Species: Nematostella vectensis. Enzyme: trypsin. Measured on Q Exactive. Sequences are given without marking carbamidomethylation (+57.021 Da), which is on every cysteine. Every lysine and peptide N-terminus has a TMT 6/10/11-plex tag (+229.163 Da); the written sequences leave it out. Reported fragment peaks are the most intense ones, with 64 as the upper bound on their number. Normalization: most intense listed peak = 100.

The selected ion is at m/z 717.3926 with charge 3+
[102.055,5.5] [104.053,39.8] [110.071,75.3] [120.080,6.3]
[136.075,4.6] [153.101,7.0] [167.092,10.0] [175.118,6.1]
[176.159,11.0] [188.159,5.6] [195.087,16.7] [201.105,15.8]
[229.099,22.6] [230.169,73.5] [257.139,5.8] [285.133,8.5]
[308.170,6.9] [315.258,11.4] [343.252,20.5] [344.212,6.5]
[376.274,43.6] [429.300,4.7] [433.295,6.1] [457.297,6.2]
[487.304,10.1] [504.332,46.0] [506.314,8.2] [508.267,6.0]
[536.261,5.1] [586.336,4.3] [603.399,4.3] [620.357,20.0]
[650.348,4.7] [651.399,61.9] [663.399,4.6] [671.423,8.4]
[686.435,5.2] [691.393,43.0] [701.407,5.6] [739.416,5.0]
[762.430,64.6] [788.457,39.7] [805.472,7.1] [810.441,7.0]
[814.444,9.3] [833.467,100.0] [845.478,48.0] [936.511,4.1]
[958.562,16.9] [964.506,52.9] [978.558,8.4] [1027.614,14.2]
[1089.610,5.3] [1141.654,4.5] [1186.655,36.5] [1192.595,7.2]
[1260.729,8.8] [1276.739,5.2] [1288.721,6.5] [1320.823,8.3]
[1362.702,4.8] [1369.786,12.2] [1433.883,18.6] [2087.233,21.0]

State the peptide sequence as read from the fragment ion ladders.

The precursor's neutral mass is 2149.156 Da, given m/z 717.3926 and charge 3+.

y ladder, read from the C-terminal end, beginning with water plus a proton (19.018):
y1 376.274: +357.256 = K(+229.16)
y2 504.332: +128.058 = Q
y3 651.399: +147.067 = F
y4 788.457: +137.058 = H
y5 845.478: +57.021 = G
y6 958.562: +113.084 = L/I
y7 1089.610: +131.048 = M
y8 1186.655: +97.045 = P
Subtracting the last y ion from MH+: 963.51 = residues not identified by this step

b ions: N-terminus first, starting mass one proton (1.007):
b1 343.252: +342.245 = L/I with the terminal +229.16
b2 506.314: +163.062 = Y
b3 620.357: +114.043 = N
b4 691.393: +71.036 = A
b5 762.430: +71.037 = A
b6 833.467: +71.037 = A
b7 964.506: +131.039 = M
b9 1192.595: +228.089 = possibly M + P, or N + N (order not shown)
b11 1362.702: +170.107 = possibly A + V, or G + L/I (order not shown)

Match = IYNAAAMPMLGHFQK, mass (calc.) = 2149.158 Da. Telling L from I takes more than these masses.

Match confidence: 99%
Matched peaks: 376.274 y1 | 504.332 y2 | 651.399 y3 | 788.457 y4 | 845.478 y5 | 958.562 y6 | 1089.610 y7 | 1186.655 y8 | 343.252 b1 | 506.314 b2 | 620.357 b3 | 691.393 b4 | 762.430 b5 | 833.467 b6 | 964.506 b7 | 1192.595 b9 | 1362.702 b11 | 487.304 y2-NH3 | 315.258 a1 | 663.399 a4 | 805.472 a6 | 936.511 a7 | 167.092 int. GH-CO | 195.087 int. GH | 201.105 int. MP-CO | 229.099 int. MP | 257.139 int. HF-CO | 285.133 int. HF | 308.170 int. LGH | 536.261 int. PMLGH | 104.053 M immonium | 110.071 H immonium | 120.080 F immonium | 136.075 Y immonium | 230.169 whole tag